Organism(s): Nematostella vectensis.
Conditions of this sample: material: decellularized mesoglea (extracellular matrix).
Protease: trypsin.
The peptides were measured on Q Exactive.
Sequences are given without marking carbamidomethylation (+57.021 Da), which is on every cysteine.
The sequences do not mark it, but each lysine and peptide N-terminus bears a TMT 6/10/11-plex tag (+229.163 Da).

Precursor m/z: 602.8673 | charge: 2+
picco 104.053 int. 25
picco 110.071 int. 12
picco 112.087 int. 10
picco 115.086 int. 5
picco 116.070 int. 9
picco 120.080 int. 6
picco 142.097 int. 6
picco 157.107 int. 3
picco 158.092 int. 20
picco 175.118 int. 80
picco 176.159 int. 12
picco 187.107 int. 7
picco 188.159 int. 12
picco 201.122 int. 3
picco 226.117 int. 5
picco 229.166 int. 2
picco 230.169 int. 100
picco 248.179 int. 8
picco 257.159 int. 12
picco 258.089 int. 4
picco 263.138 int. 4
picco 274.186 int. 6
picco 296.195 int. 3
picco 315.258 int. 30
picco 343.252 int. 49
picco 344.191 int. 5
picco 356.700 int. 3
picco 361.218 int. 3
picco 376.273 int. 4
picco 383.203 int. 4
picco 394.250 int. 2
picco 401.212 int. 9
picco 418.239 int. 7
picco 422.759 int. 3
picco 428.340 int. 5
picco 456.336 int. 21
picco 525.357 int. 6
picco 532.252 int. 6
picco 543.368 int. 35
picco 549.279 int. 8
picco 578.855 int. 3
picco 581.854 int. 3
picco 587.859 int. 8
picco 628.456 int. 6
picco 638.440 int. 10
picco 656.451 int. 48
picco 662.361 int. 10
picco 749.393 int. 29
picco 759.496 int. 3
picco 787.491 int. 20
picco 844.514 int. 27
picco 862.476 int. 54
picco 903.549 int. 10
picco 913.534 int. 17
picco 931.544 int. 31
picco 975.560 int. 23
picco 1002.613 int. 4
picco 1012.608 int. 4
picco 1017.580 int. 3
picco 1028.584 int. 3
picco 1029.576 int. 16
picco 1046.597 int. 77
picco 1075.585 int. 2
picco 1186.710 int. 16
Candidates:
1) LLSLMGSVR (confidence 99%)
Elemental formula: C50[13C]4H98N13[15N]O14S; Calculated monoisotopic mass: 1203.7212 Da; Explained intensity: 73%; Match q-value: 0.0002; From protein: VWFA domain-containing protein (NEMVEDRAFT_v1g207953, A7S7E3); Position in protein: 370-378; Taxon: Nematostella vectensis; Observed mass: 1203.720 Da; Order not shown by the fragments: none
Explained peaks: {"104.053": "Imm-M", "112.087": "Imm-R-NH3", "157.107": "y1-H2O", "158.092": "y1-NH3", "175.118": "y1", "187.107": "internal-SV", "201.122": "internal-LS", "230.169": "intact tag", "257.159": "y2-NH3", "274.186": "y2", "315.258": "a1", "343.252": "b1", "344.191": "y3-NH3", "361.218": "y3", "401.212": "y4-NH3", "418.239": "y4", "428.340": "a2", "456.336": "b2", "525.357": "b3-H2O", "532.252": "y5-NH3", "543.368": "b3", "549.279": "y5", "628.456": "a4", "638.440": "b4-H2O", "656.451": "b4", "662.361": "y6", "749.393": "y7", "759.496": "a5", "787.491": "b5", "844.514": "b6", "862.476": "y8", "903.549": "a7", "913.534": "b7-H2O", "931.544": "b7", "1012.608": "b8-H2O"}